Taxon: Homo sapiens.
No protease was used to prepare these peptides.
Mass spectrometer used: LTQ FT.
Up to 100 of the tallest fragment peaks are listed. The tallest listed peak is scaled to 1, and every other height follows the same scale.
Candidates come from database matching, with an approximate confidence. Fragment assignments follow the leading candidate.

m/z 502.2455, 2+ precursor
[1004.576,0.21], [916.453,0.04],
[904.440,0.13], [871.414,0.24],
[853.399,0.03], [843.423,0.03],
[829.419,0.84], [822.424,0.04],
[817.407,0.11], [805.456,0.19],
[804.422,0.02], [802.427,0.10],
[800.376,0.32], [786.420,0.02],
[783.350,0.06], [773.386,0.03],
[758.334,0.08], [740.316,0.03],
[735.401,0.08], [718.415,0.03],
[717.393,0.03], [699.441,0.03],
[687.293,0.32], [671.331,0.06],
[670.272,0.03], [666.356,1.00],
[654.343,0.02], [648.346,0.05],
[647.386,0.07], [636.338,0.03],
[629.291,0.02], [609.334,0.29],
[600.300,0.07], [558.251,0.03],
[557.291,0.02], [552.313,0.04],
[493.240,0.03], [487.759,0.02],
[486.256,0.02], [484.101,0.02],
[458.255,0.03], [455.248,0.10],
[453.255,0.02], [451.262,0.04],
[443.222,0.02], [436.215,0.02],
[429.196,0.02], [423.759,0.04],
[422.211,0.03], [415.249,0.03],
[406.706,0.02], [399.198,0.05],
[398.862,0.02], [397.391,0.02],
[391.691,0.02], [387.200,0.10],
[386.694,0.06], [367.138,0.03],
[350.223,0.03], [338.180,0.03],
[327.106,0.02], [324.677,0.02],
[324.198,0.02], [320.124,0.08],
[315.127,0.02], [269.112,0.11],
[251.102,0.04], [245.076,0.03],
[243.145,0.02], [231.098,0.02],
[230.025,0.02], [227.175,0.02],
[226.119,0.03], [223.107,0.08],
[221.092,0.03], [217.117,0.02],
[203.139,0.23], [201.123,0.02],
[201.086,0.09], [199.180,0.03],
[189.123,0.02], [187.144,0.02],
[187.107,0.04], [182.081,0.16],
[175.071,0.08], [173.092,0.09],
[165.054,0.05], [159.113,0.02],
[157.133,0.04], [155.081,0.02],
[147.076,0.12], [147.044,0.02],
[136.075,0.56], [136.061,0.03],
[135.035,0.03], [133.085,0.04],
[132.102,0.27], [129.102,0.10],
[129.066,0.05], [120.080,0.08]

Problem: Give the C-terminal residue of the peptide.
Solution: That is tyrosine (Y).

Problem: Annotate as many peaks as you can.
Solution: 182.081 -> y1 +Y, 338.180 -> y2 +R, 451.262 -> y3 +L, 552.313 -> y4 +T, 609.334 -> y5 +G, 666.356 -> y6 +G, 829.419 -> y7 +Y, 916.453 -> y8 +S, 175.071 -> b2 +SS, 648.346 -> y6-H2O, 324.677 -> y6-H2O^2, 320.124 -> b3-H2O, 147.076 -> a2, 493.240 -> precursor-H2O^2, 221.092 -> int(YG), 223.107 -> int(SY-CO), 251.102 -> int(SY), 136.075 -> Y immonium

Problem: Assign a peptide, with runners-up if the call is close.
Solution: SSYGGTLRY
ID confidence: 0.99

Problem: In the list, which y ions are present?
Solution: y1, y2, y3, y4, y5, y6, y7 and y8.

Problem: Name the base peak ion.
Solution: The ion y6 accounts for m/z 666.356: the last 6 residues (GGTLRY), charge 1+.

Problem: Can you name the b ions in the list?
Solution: b2.

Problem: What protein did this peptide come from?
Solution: Laminin subunit alpha-5 (LAMA5, O15230), residues 1706 to 1714.